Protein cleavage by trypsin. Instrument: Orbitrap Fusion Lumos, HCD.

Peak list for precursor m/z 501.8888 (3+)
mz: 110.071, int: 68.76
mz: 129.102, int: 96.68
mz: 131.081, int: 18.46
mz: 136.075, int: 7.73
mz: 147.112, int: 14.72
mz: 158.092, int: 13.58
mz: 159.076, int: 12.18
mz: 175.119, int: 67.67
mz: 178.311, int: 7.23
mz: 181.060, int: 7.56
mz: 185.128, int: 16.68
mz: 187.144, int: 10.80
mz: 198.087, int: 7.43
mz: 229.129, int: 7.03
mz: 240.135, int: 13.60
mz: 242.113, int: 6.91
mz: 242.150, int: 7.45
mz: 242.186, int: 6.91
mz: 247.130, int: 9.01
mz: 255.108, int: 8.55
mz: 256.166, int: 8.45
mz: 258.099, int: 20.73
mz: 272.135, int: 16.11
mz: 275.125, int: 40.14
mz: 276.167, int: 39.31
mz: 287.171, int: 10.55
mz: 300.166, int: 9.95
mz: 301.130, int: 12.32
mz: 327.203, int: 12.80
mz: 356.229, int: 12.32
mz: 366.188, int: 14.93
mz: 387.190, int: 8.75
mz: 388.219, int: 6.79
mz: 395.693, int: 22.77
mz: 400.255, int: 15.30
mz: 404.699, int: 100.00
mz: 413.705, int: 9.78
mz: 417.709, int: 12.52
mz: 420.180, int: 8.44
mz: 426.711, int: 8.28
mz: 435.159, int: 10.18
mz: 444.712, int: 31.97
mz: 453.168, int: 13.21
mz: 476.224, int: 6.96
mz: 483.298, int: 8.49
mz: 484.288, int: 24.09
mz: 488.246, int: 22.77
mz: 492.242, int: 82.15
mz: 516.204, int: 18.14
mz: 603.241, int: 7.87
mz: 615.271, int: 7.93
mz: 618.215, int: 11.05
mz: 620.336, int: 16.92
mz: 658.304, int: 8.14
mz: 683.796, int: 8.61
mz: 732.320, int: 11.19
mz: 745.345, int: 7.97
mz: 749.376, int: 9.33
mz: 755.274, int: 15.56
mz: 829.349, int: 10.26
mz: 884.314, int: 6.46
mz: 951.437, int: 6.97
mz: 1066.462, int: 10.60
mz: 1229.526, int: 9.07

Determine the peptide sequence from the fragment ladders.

At charge 3+, a precursor m/z of 501.8888 gives a neutral mass of 1502.645 Da.

The y-ion series, read from the C-terminus, with a start of 19.018 (water plus a proton):
y1 175.119: +156.101 = R
y2 276.167: +101.048 = T
y4 492.242: +216.075 = tentatively D + T, or E + S, order unknown
y5 620.336: +128.094 = K
y6 749.376: +129.040 = E
y8 951.437: +202.061 = tentatively A + M, or D + S, order unknown
y9 1066.462: +115.025 = D
y10 1229.526: +163.064 = Y
Difference between MH+ and the last y ion: 274.13 = tentatively H + H

b ions in order from the N-terminus, measured from a proton (1.007):
b2 275.125: +274.118 = tentatively H + H
b 755.274: +480.149 = an open gap
b 884.314: +129.040 = E

Reading, N- to C-terminus: [gap 274.118]YD[gap 202.061]EK[gap 216.075]TR (unresolved stretches are given as masses).

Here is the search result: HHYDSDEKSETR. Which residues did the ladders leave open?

274.118: HH, 274.118 by calculation
202.061: SD, 202.059 by calculation
216.075: SE, 216.075 by calculation
Its calculated mass is 1502.639 Da, and the precursor gives 1502.645.

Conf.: 0.99
Assigned peaks:
- y1, 175.119
- y2, 276.167
- y4, 492.242
- y5, 620.336
- y6, 749.376
- y8, 951.437
- y8^2, 476.224
- y9, 1066.462
- y10, 1229.526
- y10^2, 615.271
- y11^2, 683.796
- b2, 275.125
- b6, 755.274
- b7, 884.314
- y1-17, 158.092
- y6-18^2, 366.188
- b3-18, 420.180
- a2, 247.130
- imm(H), 110.071
- imm(Y), 136.075